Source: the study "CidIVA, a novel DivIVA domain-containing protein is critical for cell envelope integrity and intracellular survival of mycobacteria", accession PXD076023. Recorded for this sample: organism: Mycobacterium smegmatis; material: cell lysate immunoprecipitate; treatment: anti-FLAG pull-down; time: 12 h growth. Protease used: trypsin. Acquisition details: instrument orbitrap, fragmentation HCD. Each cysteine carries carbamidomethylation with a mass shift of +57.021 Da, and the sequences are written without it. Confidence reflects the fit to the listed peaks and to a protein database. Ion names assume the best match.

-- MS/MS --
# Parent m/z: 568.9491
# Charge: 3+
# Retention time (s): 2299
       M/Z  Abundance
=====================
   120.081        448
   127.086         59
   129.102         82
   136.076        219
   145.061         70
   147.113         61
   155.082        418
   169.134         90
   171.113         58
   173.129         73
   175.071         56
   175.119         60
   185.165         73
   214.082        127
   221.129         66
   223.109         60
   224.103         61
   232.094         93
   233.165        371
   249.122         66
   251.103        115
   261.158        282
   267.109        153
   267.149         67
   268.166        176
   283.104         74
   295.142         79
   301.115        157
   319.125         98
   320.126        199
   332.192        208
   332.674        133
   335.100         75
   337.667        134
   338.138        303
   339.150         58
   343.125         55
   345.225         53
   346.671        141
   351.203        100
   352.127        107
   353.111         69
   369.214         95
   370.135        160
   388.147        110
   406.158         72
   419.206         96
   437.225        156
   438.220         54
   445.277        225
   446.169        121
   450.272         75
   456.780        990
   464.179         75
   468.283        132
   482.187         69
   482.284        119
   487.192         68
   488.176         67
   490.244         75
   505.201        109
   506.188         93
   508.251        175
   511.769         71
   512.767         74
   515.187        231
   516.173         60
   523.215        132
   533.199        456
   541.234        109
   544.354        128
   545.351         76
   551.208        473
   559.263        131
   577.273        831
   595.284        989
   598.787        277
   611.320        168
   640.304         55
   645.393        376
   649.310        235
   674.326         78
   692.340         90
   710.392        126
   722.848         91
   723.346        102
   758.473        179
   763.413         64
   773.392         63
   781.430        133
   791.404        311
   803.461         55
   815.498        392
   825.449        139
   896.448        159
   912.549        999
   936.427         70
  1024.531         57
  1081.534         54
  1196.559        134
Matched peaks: 120.081 -> Imm-F | 175.119 -> y1 | 233.165 -> a2 | 261.158 -> b2 | 345.225 -> y3 | 482.284 -> y4 | 512.767 -> y10++ | 598.787 -> y12++ | 611.320 -> y5 | 640.304 -> y13-H2O++ | 649.310 -> y13++ | 710.392 -> y6 | 722.848 -> y14++ | 723.346 -> y14++ iso1 | 763.413 -> y7-H2O | 781.430 -> y7 | 896.448 -> y8 | 1024.531 -> y10 | 1081.534 -> y11 | 1196.559 -> y12
Peptide call: IFFTN[Deamidated]GGADAVEHAVR
Estimated confidence: 99%
PTMs: deamidation on N5; Elemental formula: C76H113N21O24; Error: -0.7 ppm; Observed mass: 1703.825 Da; Residues whose order the peaks leave open: I1-F2, G7-A8, A14-V15